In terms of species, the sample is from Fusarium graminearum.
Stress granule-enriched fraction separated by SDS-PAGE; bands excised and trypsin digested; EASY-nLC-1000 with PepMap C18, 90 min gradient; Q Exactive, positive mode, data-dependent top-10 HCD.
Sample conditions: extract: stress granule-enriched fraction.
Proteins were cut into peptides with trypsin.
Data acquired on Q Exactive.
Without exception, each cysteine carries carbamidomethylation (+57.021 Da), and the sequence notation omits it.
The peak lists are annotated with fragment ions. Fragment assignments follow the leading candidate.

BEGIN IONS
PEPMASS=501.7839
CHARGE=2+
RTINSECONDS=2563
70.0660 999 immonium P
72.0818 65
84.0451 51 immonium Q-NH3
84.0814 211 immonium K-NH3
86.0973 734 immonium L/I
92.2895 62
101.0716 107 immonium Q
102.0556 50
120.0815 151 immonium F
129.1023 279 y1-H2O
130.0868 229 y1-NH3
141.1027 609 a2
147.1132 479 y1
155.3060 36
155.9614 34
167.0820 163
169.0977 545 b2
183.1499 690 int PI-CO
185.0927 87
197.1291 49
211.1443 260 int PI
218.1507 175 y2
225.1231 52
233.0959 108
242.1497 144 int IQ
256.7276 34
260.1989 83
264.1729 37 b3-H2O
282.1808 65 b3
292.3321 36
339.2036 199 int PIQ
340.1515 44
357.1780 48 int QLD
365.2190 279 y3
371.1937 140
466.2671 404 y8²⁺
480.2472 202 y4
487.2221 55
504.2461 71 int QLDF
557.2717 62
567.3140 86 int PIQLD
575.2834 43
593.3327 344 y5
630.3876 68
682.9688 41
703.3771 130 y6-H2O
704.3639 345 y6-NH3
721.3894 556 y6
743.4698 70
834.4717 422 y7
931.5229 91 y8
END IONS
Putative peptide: APIQLDFAK
ID confidence: 99%
Other possibilities: none
Modifications: none
Chemical formula: C47H75N11O13
Calculated mass: 1001.5546 Da
Matched intensity: 87%
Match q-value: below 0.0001
Protein's organism: Gibberella zeae
Precursor neutral mass: 1001.553 Da
Stretches of unproven order: none